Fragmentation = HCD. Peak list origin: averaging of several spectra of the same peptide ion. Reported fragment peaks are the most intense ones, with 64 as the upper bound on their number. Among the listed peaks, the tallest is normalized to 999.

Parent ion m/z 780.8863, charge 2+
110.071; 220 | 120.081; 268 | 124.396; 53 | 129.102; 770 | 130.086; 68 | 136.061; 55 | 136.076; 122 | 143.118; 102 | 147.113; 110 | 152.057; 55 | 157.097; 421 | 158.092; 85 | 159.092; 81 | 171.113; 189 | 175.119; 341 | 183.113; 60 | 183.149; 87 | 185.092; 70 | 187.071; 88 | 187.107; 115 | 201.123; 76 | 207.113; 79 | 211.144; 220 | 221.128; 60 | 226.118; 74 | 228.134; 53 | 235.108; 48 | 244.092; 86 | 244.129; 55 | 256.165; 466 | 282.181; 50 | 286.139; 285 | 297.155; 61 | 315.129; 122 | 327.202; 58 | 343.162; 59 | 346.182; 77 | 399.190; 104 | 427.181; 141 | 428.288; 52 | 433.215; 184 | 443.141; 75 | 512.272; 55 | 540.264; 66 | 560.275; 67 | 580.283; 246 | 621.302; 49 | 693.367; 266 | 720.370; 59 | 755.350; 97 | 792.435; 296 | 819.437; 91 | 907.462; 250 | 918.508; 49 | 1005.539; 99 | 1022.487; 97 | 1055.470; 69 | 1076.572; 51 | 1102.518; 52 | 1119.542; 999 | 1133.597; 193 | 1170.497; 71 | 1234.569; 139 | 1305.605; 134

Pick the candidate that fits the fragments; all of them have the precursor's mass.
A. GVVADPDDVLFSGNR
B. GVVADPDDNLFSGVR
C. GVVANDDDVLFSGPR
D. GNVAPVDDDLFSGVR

GVVADPDDVLFSGNR, choice A. b and y ions matched to peaks: 15 for A, 11 for B, 7 for C and 1 for D.

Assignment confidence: 0.99
Fragment ions: 120.081 (immonium F), 129.102 (a2), 143.118 (internal VA-CO), 157.097 (b2), 158.092 (y1-NH3), 171.113 (internal VA), 175.119 (y1), 187.071 (internal AD), 207.113 (internal FS-CO), 235.108 (internal FS), 256.165 (b3), 286.139 (internal VAD), 327.202 (b4), 346.182 (y3), 427.181 (internal PDDV), 433.215 (y4), 443.141 (internal DPDD), 540.264 (internal PDDVL), 560.275 (y10 2+), 580.283 (y5), 693.367 (y6), 792.435 (y7), 907.462 (y8), 1022.487 (y9), 1102.518 (y10-NH3), 1119.542 (y10), 1234.569 (y11), 1305.605 (y12)